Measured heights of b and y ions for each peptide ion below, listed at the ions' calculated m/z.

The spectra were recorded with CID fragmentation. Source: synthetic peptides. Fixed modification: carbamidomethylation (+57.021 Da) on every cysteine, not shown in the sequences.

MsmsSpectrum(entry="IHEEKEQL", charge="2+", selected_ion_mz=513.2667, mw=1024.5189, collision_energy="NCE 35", moz=[251.150, 380.193, 383.690, 389.203, 447.719, 456.725, 517.298, 637.330, 646.341, 766.373, 775.383, 894.432], rel=[51, 13, 3, 2, 15, 100, 1, 3, 12, 4, 82, 1], ion=["b_2", "b_3", "b_6++", "y_3", "b_7++", "y_7++", "y_4", "b_5", "y_5", "b_6", "y_6", "b_7"])

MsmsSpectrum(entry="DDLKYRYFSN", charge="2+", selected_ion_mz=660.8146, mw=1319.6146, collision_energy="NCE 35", moz=[220.093, 231.061, 344.145, 367.161, 472.240, 489.246, 530.225, 545.788, 551.272, 594.788, 603.301, 635.304, 686.326, 791.405, 849.389, 954.468, 977.484, 1101.536, 1188.568], rel=[3, 1, 3, 2, 2, 10, 2, 100, 5, 21, 17, 4, 11, 5, 49, 5, 9, 8, 2], ion=["y_2", "b_2", "b_3", "y_3", "b_4", "y_7++", "y_4", "y_8++", "b_8++", "b_9++", "y_9++", "b_5", "y_5", "b_6", "y_6", "b_7", "y_7", "b_8", "b_9"])

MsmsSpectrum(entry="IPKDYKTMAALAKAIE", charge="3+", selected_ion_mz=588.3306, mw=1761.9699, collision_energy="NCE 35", moz=[211.144, 227.637, 261.145, 322.703, 332.182, 339.239, 358.221, 373.216, 393.740, 423.740, 454.266, 459.260, 460.277, 489.260, 509.784, 524.778, 531.314, 560.297, 573.831, 617.329, 644.398, 652.358, 655.363, 712.876, 715.435, 716.405, 745.424, 751.924, 776.924, 786.472, 808.466, 825.450, 846.472, 917.512, 977.512, 1018.560, 1048.550, 1119.587], rel=[3, 2, 5, 1, 3, 5, 4, 7, 2, 10, 17, 4, 23, 24, 7, 29, 50, 44, 10, 41, 43, 24, 31, 32, 46, 38, 32, 69, 58, 30, 100, 54, 4, 6, 2, 4, 2, 2], ion=["b_2", "b_4++", "y_2", "y_6++", "y_3", "b_3", "y_7++", "b_6++", "y_8++", "b_7++", "b_4", "y_9++", "y_4", "b_8++", "y_10++", "b_9++", "y_5", "b_10++", "y_11++", "b_5", "y_6", "b_12++", "y_12++", "y_13++", "y_7", "b_13++", "b_6", "b_14++", "y_14++", "y_8", "b_15++", "y_15++", "b_7", "y_9", "b_8", "y_10", "b_9", "b_10"])

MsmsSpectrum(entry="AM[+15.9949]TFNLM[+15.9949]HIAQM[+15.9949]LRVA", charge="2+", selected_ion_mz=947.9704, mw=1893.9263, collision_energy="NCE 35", moz=[345.224, 458.309, 605.344, 694.323, 714.876, 733.403, 788.410, 804.440, 838.934, 841.358, 853.912, 903.447, 912.452, 917.524, 978.417, 1054.583, 1091.501, 1162.538, 1201.618, 1290.597, 1314.702, 1428.745], rel=[13, 13, 13, 13, 13, 27, 20, 87, 67, 13, 53, 93, 20, 100, 13, 47, 40, 20, 27, 13, 13, 13], ion=["y_3", "y_4", "y_5", "b_6", "y_12++", "y_6", "y_13++", "y_7", "y_14++", "b_7", "b_14++", "b_15++", "y_15++", "y_8", "b_8", "y_9", "b_9", "b_10", "y_10", "b_11", "y_11", "y_12"])

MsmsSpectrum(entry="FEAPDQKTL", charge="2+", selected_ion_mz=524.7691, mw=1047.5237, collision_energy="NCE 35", moz=[233.150, 277.118, 348.155, 351.195, 361.245, 386.714, 408.698, 445.208, 451.235, 459.222, 489.303, 560.235, 604.330, 688.294, 701.383, 772.420, 816.389, 901.463, 917.436], rel=[6, 82, 54, 4, 8, 21, 1, 8, 6, 30, 12, 6, 4, 5, 95, 100, 11, 2, 10], ion=["y_2", "b_2", "b_3", "y_6++", "y_3", "y_7++", "b_7++", "b_4", "y_8++", "b_8++", "y_4", "b_5", "y_5", "b_6", "y_6", "y_7", "b_7", "y_8", "b_8"])

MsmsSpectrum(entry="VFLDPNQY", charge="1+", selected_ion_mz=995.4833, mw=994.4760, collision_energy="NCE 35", moz=[310.140, 424.183, 475.255, 521.235, 572.308, 636.262, 686.351, 749.346, 814.409, 896.415], rel=[3, 4, 4, 100, 2, 32, 9, 16, 76, 3], ion=["y_2", "y_3", "b_4", "y_4", "b_5", "y_5", "b_6", "y_6", "b_7", "y_7"])

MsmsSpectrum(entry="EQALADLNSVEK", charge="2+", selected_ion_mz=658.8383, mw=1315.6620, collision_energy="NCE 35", moz=[258.108, 276.155, 329.146, 375.224, 442.230, 462.256, 494.769, 513.267, 530.288, 576.299, 594.317, 628.294, 689.383, 741.378, 804.410, 855.421, 875.447, 988.531, 1059.568, 1170.564], rel=[5, 4, 5, 2, 4, 12, 36, 4, 5, 22, 1, 3, 21, 2, 78, 2, 100, 21, 21, 1], ion=["b_2", "y_2", "b_3", "y_3", "b_4", "y_4", "y_9++", "b_5", "y_10++", "y_5", "y_11++", "b_6", "y_6", "b_7", "y_7", "b_8", "y_8", "y_9", "y_10", "b_11"])

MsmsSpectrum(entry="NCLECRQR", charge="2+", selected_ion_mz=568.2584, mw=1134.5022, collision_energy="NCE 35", moz=[175.119, 275.081, 303.178, 310.158, 388.165, 417.173, 431.222, 459.279, 511.237, 517.208, 619.309, 833.339, 861.436, 961.398], rel=[20, 100, 40, 70, 40, 10, 50, 10, 40, 50, 90, 40, 30, 50], ion=["y_1", "b_2", "y_2", "y_4++", "b_3", "b_6++", "y_6++", "y_3", "y_7++", "b_4", "y_4", "b_6", "y_6", "b_7"])